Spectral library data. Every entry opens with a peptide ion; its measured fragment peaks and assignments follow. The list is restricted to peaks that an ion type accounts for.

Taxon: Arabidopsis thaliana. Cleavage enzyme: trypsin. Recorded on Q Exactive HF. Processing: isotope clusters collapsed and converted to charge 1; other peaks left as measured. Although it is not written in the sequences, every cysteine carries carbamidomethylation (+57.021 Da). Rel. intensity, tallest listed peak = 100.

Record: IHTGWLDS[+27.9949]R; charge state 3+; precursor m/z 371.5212
peak 595.299 I=20 b5
peak 577.286 I=7 b5-H2O
peak 567.303 I=54 a5
peak 518.257 I=29 y4
peak 482.212 I=4 int HTGW
peak 409.220 I=12 b4
peak 405.172 I=100 y3
peak 391.209 I=8 b4-H2O
peak 298.151 I=7 b5^2+
peak 290.146 I=67 y2
peak 251.150 I=33 b2
peak 223.156 I=5 a2
peak 175.119 I=15 y1
peak 159.091 I=17 imm(W)
peak 158.092 I=5 y1-NH3
peak 110.072 I=11 imm(H)
peak 86.097 I=95 imm(L/I)
ID confidence: probable, 90%

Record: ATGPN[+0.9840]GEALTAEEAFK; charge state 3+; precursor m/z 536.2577
peak 1359.642 I=49 y13-H2O
peak 908.469 I=9 y8
peak 795.388 I=100 y7
peak 794.364 I=7 b9-H2O
peak 708.831 I=7 y14-H2O^2+
peak 699.295 I=28 b8
peak 694.341 I=62 y6
peak 681.282 I=21 b8-H2O
peak 631.801 I=9 y12-H2O^2+
peak 628.255 I=14 b7
peak 623.303 I=41 y5
peak 610.247 I=11 b7-H2O
peak 605.289 I=6 y5-H2O
peak 494.259 I=21 y4
peak 470.187 I=8 int PN[+0.9840]GEA
peak 399.152 I=7 int PN[+0.9840]GE
peak 365.218 I=15 y3
peak 330.129 I=10 int AEE
peak 294.181 I=22 y2
peak 270.108 I=8 int GPN[+0.9840]
peak 215.140 I=19 int LT
peak 213.087 I=7 int PN[+0.9840]
peak 212.103 I=9 b3-H2O
peak 201.087 I=10 int EA
peak 187.144 I=39 int LT-CO
peak 173.092 I=32 b2
peak 155.081 I=15 b2-H2O
peak 147.113 I=22 y1
peak 145.097 I=28 a2
peak 130.087 I=13 y1-NH3
peak 129.102 I=23 y1-H2O
peak 120.081 I=23 imm(F)
ID confidence: probable, 90%

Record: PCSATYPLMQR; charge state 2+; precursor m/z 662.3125
peak 1226.566 I=25 y10
peak 1066.534 I=100 y9
peak 1048.522 I=4 y9-H2O
peak 979.502 I=29 y8
peak 908.464 I=44 y7
peak 807.419 I=34 y6
peak 680.271 I=3 b6
peak 653.302 I=2 p-H2O^2+
peak 644.355 I=73 y5
peak 627.327 I=6 y5-NH3
peak 547.304 I=4 y4
peak 517.204 I=5 b5
peak 499.198 I=8 b5-H2O
peak 434.219 I=5 y3
peak 416.161 I=9 b4
peak 398.150 I=8 b4-H2O
peak 388.164 I=2 a4
peak 345.122 I=18 b3
peak 327.111 I=4 b3-H2O
peak 319.107 I=2 int CSA
peak 303.178 I=4 y2
peak 301.095 I=5 int CSA-H2O
peak 258.091 I=60 b2
peak 248.070 I=4 int CS
peak 230.096 I=45 a2
peak 175.119 I=10 y1
peak 133.043 I=5 imm(C(cam))
ID confidence: confident, 99%